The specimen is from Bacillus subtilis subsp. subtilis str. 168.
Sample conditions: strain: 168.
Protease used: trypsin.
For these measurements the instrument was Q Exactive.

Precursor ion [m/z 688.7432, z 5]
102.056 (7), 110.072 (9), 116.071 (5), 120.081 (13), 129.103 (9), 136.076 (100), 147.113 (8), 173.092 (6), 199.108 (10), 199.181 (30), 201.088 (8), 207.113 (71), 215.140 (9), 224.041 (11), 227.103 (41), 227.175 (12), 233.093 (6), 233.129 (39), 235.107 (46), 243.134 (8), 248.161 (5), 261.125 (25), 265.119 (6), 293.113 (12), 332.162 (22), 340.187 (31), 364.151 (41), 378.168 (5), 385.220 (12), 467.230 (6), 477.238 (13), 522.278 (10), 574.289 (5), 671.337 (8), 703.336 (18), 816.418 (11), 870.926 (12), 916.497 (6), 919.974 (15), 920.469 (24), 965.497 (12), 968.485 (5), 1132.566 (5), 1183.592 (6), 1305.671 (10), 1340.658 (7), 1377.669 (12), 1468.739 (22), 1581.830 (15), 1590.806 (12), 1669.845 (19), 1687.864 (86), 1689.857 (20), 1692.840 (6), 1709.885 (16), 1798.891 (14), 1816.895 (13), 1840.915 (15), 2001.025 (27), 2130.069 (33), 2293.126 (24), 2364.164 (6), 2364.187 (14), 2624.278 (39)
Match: no confident match
Observed mass: 3438.680 Da